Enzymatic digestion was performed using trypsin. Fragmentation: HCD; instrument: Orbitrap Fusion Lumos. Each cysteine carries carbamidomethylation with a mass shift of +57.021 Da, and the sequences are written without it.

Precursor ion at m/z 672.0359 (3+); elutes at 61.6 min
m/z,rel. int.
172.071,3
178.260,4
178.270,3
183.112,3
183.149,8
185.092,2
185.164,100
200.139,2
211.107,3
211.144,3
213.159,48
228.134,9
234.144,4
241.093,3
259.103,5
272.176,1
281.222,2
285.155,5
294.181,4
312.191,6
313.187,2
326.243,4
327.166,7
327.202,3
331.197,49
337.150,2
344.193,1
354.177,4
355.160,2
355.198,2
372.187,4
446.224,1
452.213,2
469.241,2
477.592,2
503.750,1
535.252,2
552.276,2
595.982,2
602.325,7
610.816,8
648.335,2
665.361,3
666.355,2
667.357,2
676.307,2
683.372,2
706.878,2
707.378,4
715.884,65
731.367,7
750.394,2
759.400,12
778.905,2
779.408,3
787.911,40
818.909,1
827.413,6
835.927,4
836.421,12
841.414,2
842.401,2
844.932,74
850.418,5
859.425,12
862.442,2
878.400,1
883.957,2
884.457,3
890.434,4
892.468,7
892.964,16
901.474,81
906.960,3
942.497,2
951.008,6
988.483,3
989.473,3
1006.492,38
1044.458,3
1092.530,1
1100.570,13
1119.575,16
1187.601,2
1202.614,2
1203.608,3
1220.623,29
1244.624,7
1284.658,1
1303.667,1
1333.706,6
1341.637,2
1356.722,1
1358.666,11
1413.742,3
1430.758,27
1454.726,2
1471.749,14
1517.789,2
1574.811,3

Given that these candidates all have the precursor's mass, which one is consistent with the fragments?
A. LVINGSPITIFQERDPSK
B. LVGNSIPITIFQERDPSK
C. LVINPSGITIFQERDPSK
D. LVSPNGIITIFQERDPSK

It's A: LVINGSPITIFQERDPSK. Matched b and y ions by option: 24 for A, 18 for B, 20 for C and 16 for D.

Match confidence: 99%
Peak identities: internal NG = 172.071 | internal PI-CO = 183.149 | internal SP = 185.092 | a2 = 185.164 | internal IN-CO = 200.139 | internal PI = 211.144 | b2 = 213.159 | internal IN = 228.134 | y2 = 234.144 | internal NGS-H2O = 241.093 | internal NGS = 259.103 | internal ING = 285.155 | internal PIT-H2O = 294.181 | internal PIT = 312.191 | y3-H2O = 313.187 | b3 = 326.243 | internal VIN = 327.202 | y3 = 331.197 | internal GSPI = 355.198 | internal INGS = 372.187 | y4 = 446.224 | y8(2+) = 503.750 | y5 = 602.325 | y10(2+) = 610.816 | precursor-NH3(3+) = 666.355 | y11(2+) = 667.357 | y12-H2O(2+) = 706.878 | y12-NH3(2+) = 707.378 | y12(2+) = 715.884 | y6 = 731.367 | y13-H2O(2+) = 750.394 | y13(2+) = 759.400 | y14-H2O(2+) = 778.905 | y14-H2O(2+) 13C = 779.408 | y14(2+) = 787.911 | y15-H2O(2+) = 835.927 | y15-NH3(2+) = 836.421 | y7-H2O = 841.414 | y7-NH3 = 842.401 | y15(2+) = 844.932 | y7 = 859.425 | y16-H2O(2+) = 892.468 | y16-NH3(2+) = 892.964 | y16(2+) = 901.474 | y17-NH3(2+) = 942.497 | y17(2+) = 951.008 | y8-H2O = 988.483 | y8-NH3 = 989.473 | y8 = 1006.492 | y9 = 1119.575 | y10-H2O = 1202.614 | y10-NH3 = 1203.608 | y10 = 1220.623 | y11 = 1333.706 | y12-NH3 = 1413.742 | y12 = 1430.758 | y13 = 1517.789 | y14 = 1574.811